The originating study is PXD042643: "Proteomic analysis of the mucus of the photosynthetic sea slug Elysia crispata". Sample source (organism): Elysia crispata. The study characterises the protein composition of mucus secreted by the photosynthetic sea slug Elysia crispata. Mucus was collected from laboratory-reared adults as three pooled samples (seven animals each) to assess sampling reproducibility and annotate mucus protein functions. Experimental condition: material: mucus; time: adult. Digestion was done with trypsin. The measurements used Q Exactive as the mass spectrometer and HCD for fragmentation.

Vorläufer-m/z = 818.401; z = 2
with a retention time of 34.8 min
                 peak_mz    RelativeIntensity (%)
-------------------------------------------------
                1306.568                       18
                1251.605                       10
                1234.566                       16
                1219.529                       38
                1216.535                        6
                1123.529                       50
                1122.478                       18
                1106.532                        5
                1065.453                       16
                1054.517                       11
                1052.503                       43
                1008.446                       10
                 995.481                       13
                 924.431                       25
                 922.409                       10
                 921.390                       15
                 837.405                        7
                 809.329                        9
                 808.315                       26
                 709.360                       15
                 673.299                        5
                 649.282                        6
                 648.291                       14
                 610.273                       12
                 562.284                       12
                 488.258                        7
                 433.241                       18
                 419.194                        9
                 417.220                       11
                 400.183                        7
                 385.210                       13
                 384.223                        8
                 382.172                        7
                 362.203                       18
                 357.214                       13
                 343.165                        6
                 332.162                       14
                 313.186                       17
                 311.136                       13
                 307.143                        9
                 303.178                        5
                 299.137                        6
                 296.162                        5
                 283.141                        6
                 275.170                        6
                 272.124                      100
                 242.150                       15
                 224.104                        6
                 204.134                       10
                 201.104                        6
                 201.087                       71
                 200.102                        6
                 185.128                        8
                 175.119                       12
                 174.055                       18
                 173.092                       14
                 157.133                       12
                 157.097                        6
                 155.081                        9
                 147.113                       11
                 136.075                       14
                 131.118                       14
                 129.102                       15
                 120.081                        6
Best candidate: AEALQAGASQFEASAGK
How sure: 99%
Formula: C69H110N20O26; Explained intensity: 58%; Bonds covered: 15 of 16; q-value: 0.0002; Taxon: Elysia crispata; Order not shown by the fragments: A1-E2
Ion assignments: F immonium (120.081), y1-H2O (129.102), y1 (147.113), int AL-CO (157.133), a2 (173.092), int AL (185.128), int QA (200.102), b2 (201.087), y2 (204.134), int LQ (242.150), b3 (272.124), y3 (275.170), int ALQ (313.186), a4 (357.214), y4 (362.203), int ALQA (384.223), b4 (385.210), y5 (433.241), y6 (562.284), y7 (709.360), y8 (837.405), y9 (924.431), y10 (995.481), y11 (1052.503), y12 (1123.529), y13-NH3 (1234.566), y13 (1251.605)